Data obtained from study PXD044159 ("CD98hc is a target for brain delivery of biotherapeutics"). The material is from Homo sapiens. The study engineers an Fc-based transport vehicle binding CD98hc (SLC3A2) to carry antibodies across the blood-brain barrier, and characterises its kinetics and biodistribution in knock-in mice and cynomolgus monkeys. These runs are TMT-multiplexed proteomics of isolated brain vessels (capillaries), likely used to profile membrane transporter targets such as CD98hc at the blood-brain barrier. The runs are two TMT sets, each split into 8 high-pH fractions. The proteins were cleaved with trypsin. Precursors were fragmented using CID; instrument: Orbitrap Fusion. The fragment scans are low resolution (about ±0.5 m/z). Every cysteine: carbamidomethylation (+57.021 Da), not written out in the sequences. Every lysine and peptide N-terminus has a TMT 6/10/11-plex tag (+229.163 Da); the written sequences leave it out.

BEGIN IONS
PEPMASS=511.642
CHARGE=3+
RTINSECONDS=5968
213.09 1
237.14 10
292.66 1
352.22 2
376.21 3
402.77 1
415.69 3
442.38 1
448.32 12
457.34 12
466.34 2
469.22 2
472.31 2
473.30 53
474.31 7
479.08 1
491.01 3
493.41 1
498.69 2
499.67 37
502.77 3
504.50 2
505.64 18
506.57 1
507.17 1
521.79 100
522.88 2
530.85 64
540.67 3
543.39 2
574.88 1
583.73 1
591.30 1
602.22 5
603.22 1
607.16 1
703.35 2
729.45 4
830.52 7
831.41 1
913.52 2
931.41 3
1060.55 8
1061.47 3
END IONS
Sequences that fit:
1. VITWTTEPK | high, 99%
Molecular formula: C66[13C]8H119N13[15N]2O19 | Calculated monoisotopic mass: 1531.9016 Da | Cleavages seen: 6 of 8 | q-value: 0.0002 | Precursor neutral mass: 1531.904 Da
Identified fragments:
ion	m/z
y2(2+)	237.14
y1	376.21
b5(2+)	415.69
b6-H2O(2+)	457.34
b6(2+)	466.34
y2	473.30
y2+i	474.31
p-H2O(3+)	505.64
b7-H2O(2+)	521.79
b7(2+)	530.85
b3	543.39
y3	602.22
y3+i	603.22
y4	703.35
b4	729.45
b5	830.52
b5+i	831.41
b6	931.41
b7	1060.55
b7+i	1061.47